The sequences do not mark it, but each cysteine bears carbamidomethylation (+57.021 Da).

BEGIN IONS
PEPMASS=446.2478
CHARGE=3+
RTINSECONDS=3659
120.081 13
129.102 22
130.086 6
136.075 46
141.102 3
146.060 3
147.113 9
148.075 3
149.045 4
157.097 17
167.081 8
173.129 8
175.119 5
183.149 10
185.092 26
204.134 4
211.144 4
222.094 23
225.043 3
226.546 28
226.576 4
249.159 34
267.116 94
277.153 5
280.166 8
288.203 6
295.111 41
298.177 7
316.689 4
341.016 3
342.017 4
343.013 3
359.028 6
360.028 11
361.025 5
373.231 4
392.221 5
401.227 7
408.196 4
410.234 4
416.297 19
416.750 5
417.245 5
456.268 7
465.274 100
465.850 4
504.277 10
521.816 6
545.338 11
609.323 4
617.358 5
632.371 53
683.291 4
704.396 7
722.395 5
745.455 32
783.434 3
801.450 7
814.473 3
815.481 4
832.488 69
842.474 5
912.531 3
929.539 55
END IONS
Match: MYIPSLSEIRK, probability 99%
PTMs: none | Explained intensity: 76% | Bonds covered: 8 of 10 | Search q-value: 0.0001 | From protein: Alpha-galactosidase (Ferpe_0846, H9UBR9) | Position in protein: 1-11 | Protein's organism: Fervidobacterium pennivorans | Precursor neutral mass: 1335.722 Da | Order not fixed by the main ion series: M1-Y2, I9-R10
Assignments:
* 129.102 = y1-H2O+
* 130.086 = y1-NH3+
* 136.075 = Y immonium
* 147.113 = y1+
* 157.097 = internal PS-CO
* 167.081 = internal PS-H2O
* 183.149 = internal IP-CO
* 185.092 = internal PS
* 211.144 = internal IP
* 249.159 = internal YI-CO
* 267.116 = a2+
* 277.153 = internal YI
* 280.166 = internal IPS-H2O
* 295.111 = b2+
* 298.177 = internal IPS
* 316.689 = y5++
* 373.231 = y6++
* 408.196 = b3+
* 416.297 = y3+
* 416.750 = y7++
* 456.268 = y8-H2O++
* 465.274 = y8++
* 521.816 = y9++
* 545.338 = y4+
* 632.371 = y5+
* 745.455 = y6+
* 814.473 = y7-H2O+
* 832.488 = y7+
* 929.539 = y8+

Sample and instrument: Biological source: Fervidobacterium pennivorans DSM 9078. Recorded for this sample: strain: DSM 9078; genome: CP003260. Protease: trypsin. The instrument in this experiment was Orbitrap Exploris 480.